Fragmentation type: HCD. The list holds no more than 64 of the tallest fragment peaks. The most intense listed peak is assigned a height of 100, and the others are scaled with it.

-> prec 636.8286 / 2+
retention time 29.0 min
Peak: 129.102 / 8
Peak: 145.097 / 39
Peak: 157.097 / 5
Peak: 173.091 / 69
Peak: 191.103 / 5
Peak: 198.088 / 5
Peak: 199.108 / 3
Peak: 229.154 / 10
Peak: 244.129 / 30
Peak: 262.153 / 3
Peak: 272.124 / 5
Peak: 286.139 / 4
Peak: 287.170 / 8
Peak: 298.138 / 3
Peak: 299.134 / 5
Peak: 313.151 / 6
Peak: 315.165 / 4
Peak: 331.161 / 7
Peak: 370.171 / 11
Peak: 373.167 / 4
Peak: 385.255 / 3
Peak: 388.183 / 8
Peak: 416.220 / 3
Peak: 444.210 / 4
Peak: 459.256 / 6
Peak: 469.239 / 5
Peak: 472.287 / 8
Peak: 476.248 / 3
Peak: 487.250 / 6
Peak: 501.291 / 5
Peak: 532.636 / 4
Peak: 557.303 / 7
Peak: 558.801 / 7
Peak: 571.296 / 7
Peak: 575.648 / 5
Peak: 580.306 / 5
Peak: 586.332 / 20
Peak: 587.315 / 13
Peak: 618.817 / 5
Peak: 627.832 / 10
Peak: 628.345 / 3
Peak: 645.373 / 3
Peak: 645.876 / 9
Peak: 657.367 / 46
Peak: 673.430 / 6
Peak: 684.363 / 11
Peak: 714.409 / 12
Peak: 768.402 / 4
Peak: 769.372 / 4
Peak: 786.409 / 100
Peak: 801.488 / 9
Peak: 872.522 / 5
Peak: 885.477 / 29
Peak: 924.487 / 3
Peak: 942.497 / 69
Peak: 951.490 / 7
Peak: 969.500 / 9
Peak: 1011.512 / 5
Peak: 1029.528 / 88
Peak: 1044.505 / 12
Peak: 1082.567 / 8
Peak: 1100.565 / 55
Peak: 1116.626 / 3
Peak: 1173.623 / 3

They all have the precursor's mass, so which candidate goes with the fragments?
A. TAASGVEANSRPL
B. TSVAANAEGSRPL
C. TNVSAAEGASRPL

Option A.

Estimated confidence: high
Labelled peaks:
129.102  internal GV-CO
145.097  a2
157.097  internal GV
173.091  b2
229.154  y2
244.129  b3
286.139  internal GVE
313.151  b4-H2O
315.165  internal ASGV
331.161  b4
370.171  b5-H2O
385.255  y3
388.183  b5
459.256  a6
469.239  b6-H2O
472.287  y4
487.250  b6
586.332  y5
657.367  y6
768.402  y7-H2O
786.409  y7
885.477  y8
924.487  y9-H2O
942.497  y9
1011.512  y10-H2O
1029.528  y10
1044.505  b11
1100.565  y11